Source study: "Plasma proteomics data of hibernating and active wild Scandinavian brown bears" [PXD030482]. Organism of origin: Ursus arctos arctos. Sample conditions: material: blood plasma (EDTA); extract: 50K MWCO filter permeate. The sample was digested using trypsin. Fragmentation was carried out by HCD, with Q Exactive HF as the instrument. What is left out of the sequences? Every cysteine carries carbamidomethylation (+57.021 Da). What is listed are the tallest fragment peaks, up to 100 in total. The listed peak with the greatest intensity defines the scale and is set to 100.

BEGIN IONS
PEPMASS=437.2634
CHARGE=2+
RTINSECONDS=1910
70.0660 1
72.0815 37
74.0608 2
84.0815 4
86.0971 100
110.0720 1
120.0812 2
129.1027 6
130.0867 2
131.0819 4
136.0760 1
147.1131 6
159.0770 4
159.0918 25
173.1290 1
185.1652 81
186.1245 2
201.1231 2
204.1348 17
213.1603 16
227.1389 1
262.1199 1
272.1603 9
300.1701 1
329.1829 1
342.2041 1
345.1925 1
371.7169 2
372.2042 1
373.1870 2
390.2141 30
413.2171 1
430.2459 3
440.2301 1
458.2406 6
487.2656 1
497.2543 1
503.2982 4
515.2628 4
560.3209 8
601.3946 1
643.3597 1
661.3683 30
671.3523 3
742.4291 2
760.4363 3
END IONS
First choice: LVTGLWGK
Probability correct: 99%
Chemical formula: C42H68N10O10 | Error: +0.3 ppm | Specificity: one end was not made by the enzyme
Assigned peaks: 147.1131: y1, 204.1348: y2, 390.2141: y3, 503.2982: y4, 560.3209: y5, 661.3683: y6, 760.4363: y7, 213.1603: b2, 129.1027: y1-H2O, 130.0867: y1-NH3, 186.1245: y2-H2O, 372.2042: y3-H2O, 373.1870: y3-NH3, 643.3597: y6-H2O, 742.4291: y7-H2O, 371.7169: y7-H2O(2+), 185.1652: a2, 131.0819: int(TG-CO), 159.0770: int(TG), 173.1290: int(VT-CO), 201.1231: int(VT), 272.1603: int(TGL), 300.1701: int(LW), 458.2406: int(TGLW), 72.0815: V immonium, 74.0608: T immonium, 84.0815: K-NH3 immonium, 86.0971: L/I immonium, 159.0918: W immonium